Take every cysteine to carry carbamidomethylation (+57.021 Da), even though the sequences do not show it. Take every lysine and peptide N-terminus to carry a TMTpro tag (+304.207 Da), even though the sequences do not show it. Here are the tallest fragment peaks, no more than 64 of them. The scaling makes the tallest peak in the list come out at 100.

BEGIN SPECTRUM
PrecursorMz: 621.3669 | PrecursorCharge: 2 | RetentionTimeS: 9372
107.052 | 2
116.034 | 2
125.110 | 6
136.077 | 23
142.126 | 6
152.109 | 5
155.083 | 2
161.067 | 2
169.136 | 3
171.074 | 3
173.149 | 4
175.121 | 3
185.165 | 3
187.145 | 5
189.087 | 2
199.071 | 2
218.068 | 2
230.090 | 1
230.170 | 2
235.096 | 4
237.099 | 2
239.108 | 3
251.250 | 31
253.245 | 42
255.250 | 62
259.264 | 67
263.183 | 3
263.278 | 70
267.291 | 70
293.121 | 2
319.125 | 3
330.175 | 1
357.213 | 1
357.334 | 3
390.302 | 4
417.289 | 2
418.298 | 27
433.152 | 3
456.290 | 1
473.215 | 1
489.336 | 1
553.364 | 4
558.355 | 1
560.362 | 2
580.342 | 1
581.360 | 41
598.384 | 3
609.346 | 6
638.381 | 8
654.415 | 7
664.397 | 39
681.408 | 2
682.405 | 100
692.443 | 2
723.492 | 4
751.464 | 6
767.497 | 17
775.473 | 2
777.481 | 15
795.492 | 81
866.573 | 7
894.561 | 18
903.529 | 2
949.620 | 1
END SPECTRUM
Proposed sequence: LYTLVLTD
Certainty: 65%
Other possibilities: LYTLVITD (prob. 30%)
Neutral mass: 1240.719 Da
Identified fragments for the first candidate: b1 (418.298) | b2 (581.360) | b3 (682.405) | b4 (795.492) | b5 (894.561) | y1-H2O (116.034) | b3-H2O (664.397) | b4-H2O (777.481) | a1 (390.302) | a2 (553.364) | a3 (654.415) | a4 (767.497) | Y immonium (136.077)

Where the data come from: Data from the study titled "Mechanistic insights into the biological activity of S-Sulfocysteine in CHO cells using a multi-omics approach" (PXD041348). Sample: Cricetulus griseus. Conditions of this sample: run type: fraction series; strain: CHO-K1 GS; material: cells; extract: tryptic peptides, high pH reversed-phase fraction; fraction: fraction 3. The protein sample was treated with trypsin for digestion. Which instrument? timsTOF Pro.